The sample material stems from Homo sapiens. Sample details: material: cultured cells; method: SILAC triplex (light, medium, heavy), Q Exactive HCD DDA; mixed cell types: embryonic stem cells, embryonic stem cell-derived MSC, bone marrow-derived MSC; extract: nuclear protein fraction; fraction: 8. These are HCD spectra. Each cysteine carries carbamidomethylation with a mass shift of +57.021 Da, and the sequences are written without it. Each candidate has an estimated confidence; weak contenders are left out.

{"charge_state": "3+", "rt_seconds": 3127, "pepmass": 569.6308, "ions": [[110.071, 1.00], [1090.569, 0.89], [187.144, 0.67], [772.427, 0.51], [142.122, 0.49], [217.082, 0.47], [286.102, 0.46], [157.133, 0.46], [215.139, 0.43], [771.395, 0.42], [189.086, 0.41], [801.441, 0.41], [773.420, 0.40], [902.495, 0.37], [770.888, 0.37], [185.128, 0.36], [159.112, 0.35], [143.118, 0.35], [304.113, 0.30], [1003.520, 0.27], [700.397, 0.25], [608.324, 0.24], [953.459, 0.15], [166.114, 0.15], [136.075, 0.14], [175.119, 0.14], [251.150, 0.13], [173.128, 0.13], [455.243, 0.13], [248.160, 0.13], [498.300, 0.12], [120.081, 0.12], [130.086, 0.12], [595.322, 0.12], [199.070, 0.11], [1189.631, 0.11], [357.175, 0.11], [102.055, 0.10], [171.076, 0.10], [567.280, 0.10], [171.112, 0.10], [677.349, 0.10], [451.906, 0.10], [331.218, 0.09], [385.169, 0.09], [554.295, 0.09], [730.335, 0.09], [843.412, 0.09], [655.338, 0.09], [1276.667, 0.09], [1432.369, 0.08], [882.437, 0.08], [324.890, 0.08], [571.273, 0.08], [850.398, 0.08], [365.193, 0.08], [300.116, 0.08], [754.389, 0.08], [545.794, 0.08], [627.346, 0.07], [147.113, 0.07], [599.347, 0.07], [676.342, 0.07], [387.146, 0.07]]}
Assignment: ITSESVSTTTTTHITK [99%]
Modifications: none
Mass error: -1.7 ppm
Cleavages seen: 11 of 15
Species: Homo sapiens
Order taken from the database: I1-T2, S3-E4, S7-T8, H13-I14
Matched peaks: 102.055 [immonium E]; 110.071 [immonium H]; 130.086 [y1-NH3]; 147.113 [y1]; 187.144 [a2]; 215.139 [b2]; 248.160 [y2]; 286.102 [internal SES-H2O]; 304.113 [internal SES]; 498.300 [y4]; 545.794 [y10++]; 595.322 [y11++]; 599.347 [y5]; 700.397 [y6]; 801.441 [y7]; 902.495 [y8]; 1090.569 [y10]; 1189.631 [y11]; 1276.667 [y12]